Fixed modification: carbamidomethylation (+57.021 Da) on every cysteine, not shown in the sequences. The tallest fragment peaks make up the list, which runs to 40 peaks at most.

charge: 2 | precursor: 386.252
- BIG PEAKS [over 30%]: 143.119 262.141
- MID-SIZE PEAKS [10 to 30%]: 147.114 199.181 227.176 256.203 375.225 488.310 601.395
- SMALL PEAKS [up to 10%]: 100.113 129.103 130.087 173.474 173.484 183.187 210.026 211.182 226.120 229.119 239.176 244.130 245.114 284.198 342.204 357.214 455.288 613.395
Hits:
- ALVLIDK (confidence 98%)
Mods: none; Formula: C36H66N8O10; Calculated monoisotopic mass: 770.4902 Da; Bonds covered: 4 of 6; Neutral mass: 770.489 Da
Fragment assignments:
129.103 → y1-H2O
130.087 → y1-NH3
147.114 → y1
199.181 → internal LI-CO
227.176 → internal LI
229.119 → internal ID
244.130 → y2-H2O
245.114 → y2-NH3
256.203 → a3
262.141 → y2
284.198 → b3
342.204 → internal LID
357.214 → y3-H2O
375.225 → y3
488.310 → y4

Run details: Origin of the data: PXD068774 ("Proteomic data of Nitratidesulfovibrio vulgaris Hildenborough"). Material from Nitratidesulfovibrio vulgaris str. Hildenborough was analysed. Conditions of this sample: strain: Hildenborough DSM 644; material: whole cell pellet; treatment: no sulfamethoxazole; dose: 0 µM; medium: hydrogen, acetate, sulfate; time: day 31, late stationary phase; extract: tryptic digest of crude extract. Digestion enzyme: trypsin. Setup: Orbitrap Fusion, HCD.